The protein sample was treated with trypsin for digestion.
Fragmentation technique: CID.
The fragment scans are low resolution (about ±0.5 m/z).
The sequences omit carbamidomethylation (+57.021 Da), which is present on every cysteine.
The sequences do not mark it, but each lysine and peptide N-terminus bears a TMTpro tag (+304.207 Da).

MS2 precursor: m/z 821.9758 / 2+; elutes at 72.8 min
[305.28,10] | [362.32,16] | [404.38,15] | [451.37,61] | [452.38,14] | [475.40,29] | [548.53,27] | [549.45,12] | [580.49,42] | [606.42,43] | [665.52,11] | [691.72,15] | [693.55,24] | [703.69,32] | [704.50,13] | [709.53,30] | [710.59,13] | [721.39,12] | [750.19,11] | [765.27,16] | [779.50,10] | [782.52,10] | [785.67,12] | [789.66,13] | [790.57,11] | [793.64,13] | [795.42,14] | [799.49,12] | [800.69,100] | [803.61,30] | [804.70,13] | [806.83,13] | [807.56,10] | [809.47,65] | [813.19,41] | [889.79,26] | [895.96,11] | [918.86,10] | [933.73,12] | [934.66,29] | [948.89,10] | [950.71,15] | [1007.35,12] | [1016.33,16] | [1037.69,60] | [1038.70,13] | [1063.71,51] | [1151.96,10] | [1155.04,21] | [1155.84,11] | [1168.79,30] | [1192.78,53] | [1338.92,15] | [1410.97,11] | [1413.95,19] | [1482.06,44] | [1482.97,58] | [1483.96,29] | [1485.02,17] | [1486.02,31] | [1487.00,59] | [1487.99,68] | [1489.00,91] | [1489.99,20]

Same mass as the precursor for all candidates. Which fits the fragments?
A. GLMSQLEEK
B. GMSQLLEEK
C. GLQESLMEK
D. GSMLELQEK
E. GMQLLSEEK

Choice A, GLMSQLEEK. How many b and y ions match? 13 for A, 7 for B, 7 for C, 8 for D and 7 for E.

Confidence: 99%
Fragment ions: y1 = 451.37, y6 = 1037.69, b8 = 1192.78, b7 = 1063.71, b3 = 606.42, y2 = 580.49, parent-H2O(2+) = 813.19, y3 = 709.53, b5-H2O = 803.61, y7 = 1168.79, b2 = 475.40, b6 = 934.66, b4 = 693.55, b1 = 362.32, y5 = 950.71, y1+i = 452.38, y3+i = 710.59, b5-H2O+i = 804.70, y6+i = 1038.70, a4 = 665.52